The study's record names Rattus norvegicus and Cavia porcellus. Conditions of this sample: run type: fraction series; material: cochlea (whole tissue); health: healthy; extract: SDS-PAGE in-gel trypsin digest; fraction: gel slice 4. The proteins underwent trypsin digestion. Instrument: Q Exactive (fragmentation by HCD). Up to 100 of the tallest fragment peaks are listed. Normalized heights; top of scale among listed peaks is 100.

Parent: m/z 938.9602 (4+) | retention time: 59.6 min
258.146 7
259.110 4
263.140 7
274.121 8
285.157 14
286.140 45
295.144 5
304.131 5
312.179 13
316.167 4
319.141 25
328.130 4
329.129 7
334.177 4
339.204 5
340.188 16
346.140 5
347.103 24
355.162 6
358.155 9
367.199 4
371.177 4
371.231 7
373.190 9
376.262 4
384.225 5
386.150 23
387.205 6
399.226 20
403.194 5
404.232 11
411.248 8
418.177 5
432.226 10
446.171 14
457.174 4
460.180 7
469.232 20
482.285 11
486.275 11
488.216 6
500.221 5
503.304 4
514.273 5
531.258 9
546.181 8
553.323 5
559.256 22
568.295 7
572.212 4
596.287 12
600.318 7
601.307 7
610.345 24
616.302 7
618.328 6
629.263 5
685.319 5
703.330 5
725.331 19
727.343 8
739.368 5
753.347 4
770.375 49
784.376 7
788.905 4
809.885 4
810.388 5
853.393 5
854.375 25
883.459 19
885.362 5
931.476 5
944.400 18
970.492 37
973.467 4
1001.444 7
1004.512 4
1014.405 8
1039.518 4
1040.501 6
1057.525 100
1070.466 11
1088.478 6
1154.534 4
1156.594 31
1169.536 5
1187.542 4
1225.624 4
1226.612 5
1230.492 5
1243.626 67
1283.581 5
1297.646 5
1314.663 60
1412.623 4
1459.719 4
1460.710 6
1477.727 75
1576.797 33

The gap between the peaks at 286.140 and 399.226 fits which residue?
The two peaks differ by 113.086; this matches leucine or isoleucine (L/I), residue mass 113.084.

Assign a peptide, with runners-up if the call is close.
ADVLC(+57.02)PAGC(+57.02)PLEEFSVFGNIVYASVSSIC(+57.02)GAAVHR
Estimated confidence: 99%

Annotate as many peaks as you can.
312.179 (y2), 411.248 (y3), 482.285 (y4), 553.323 (y5), 610.345 (y6), 770.375 (y7), 883.459 (y8), 970.492 (y9), 1057.525 (y10), 1156.594 (y11), 1243.626 (y12), 1314.663 (y13), 1477.727 (y14), 739.368 (y14^2), 1576.797 (y15), 788.905 (y15^2), 1004.512 (y19^2), 286.140 (b3), 399.226 (b4), 559.256 (b5), 727.343 (b7), 784.376 (b8), 944.400 (b9), 1154.534 (b11), 1283.581 (b12), 1412.623 (b13), 753.347 (y7-NH3), 1039.518 (y10-H2O), 1040.501 (y10-NH3), 1225.624 (y12-H2O), 1297.646 (y13-NH3), 1459.719 (y14-H2O), 1460.710 (y14-NH3), 258.146 (a3), 371.231 (a4), 531.258 (a5), 263.140 (internal VY), 274.121 (internal LC(+57.02)), 285.157 (internal GNI), 316.167 (internal FSV-H2O), 319.141 (internal FGN), 329.129 (internal C(+57.02)PA), 334.177 (internal FSV), 340.188 (internal PLE), 371.177 (internal LC(+57.02)P), 373.190 (internal VLC(+57.02)), 384.225 (internal GNIV), 386.150 (internal C(+57.02)PAG), 418.177 (internal SIC(+57.02)G), 432.226 (internal FGNI), 469.232 (internal PLEE), 488.216 (internal DVLC(+57.02)), 500.221 (internal C(+57.02)PLE), 596.287 (internal PAGC(+57.02)PL), 616.302 (internal PLEEF), 703.330 (internal PLEEFS)